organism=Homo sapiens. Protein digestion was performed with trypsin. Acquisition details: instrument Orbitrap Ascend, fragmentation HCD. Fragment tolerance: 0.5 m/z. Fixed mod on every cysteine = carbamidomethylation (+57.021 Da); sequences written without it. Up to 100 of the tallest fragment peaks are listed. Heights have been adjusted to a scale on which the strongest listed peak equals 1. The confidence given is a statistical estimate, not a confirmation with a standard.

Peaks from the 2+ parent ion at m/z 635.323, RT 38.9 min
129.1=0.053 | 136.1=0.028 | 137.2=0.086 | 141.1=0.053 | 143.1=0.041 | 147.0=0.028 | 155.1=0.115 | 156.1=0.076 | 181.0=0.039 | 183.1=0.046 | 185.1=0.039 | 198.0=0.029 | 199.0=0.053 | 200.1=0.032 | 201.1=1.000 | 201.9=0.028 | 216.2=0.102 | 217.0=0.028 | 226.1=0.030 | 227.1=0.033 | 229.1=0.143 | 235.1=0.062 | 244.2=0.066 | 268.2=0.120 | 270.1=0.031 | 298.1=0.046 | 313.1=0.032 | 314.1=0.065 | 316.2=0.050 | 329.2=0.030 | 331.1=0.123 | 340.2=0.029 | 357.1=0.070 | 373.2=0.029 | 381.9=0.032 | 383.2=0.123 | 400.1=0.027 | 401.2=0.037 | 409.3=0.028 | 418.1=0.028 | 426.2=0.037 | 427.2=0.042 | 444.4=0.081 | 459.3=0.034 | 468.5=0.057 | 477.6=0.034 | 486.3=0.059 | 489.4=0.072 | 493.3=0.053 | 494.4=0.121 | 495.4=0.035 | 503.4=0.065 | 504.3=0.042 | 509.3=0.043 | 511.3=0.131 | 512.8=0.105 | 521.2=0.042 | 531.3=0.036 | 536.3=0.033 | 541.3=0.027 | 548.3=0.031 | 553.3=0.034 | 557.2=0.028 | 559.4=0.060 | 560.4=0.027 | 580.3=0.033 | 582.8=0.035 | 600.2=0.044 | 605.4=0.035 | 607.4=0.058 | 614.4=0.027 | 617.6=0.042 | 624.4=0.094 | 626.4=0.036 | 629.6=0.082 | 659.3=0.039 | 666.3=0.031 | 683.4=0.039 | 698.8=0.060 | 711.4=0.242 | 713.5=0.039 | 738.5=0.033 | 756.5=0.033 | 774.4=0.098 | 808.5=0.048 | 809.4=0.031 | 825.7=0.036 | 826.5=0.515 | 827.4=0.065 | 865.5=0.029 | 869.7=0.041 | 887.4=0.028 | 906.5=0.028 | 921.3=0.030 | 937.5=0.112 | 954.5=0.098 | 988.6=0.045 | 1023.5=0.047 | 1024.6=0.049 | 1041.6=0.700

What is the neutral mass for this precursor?
1268.631 Da, where the mass equals 2 times (m/z − 1.00728).

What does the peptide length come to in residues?
11 residues long.

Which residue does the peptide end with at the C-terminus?
Lysine [K].

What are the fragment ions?
155.1 is y1+; 268.2 is y2+; 383.2 is y3+; 511.3 is y4+; 624.4 is y5+; 711.4 is y6+; 826.5 is y7+; 954.5 is y8+; 1041.6 is y9+; 229.1 is b2+; 316.2 is b3+; 444.4 is b4+; 887.4 is b8+; 137.2 is y1-H2O+; 493.3 is y4-H2O+; 808.5 is y7-H2O+; 937.5 is y8-NH3+; 1023.5 is y9-H2O+; 298.1 is b3-H2O+; 426.2 is b4-H2O+; 427.2 is b4-NH3+; 541.3 is b5-H2O+; 201.1 is a2+; 827.4 is y7+ M+1

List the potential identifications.
DISQDSLQDIK[Label:13C(6)15N(2)]
Conf.: near certain, 99%
Could also be: none found